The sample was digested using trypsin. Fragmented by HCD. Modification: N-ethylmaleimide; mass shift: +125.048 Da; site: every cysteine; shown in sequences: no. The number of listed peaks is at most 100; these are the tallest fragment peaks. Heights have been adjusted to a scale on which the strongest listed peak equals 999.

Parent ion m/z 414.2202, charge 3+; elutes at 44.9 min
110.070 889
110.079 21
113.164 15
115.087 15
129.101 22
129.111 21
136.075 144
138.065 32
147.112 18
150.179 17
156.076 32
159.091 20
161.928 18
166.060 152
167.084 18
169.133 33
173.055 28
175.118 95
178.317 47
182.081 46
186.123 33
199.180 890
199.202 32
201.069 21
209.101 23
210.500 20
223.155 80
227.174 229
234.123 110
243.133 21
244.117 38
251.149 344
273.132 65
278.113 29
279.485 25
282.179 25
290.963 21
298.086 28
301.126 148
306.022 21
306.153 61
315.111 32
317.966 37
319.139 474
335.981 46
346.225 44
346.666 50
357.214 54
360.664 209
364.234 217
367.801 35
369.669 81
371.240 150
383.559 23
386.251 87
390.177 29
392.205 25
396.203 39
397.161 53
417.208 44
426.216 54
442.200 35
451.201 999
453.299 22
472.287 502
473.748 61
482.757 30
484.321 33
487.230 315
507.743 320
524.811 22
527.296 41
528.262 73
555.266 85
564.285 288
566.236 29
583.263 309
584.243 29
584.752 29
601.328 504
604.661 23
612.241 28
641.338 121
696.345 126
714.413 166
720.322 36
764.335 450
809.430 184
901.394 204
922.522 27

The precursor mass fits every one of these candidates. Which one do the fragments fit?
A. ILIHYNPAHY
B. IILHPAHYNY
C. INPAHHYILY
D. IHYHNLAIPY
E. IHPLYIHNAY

ILIHYNPAHY, option A. Matched b and y ions by option: 12 for A, 7 for B, 4 for C, 3 for D and 3 for E.

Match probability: 99%
Marked peaks: 182.081 = y1+ +Y, 319.139 = y2+ +H, 390.177 = y3+ +A, 487.230 = y4+ +P, 244.117 = y4++, 764.335 = y6+ +YN, 901.394 = y7+ +H, 451.201 = y7++, 507.743 = y8++ +I, 564.285 = y9++ +L, 227.174 = b2+ +IL, 922.522 = b8+, 301.126 = y2-H2O+, 584.243 = y5-NH3+, 199.180 = a2+, 209.101 = internal-AH, 223.155 = internal-IH-CO, 251.149 = internal-IH, 278.113 = internal-YN, 306.153 = internal-PAH, 364.234 = internal-LIH, 527.296 = internal-LIHY, 110.070 = imm. H, 136.075 = imm. Y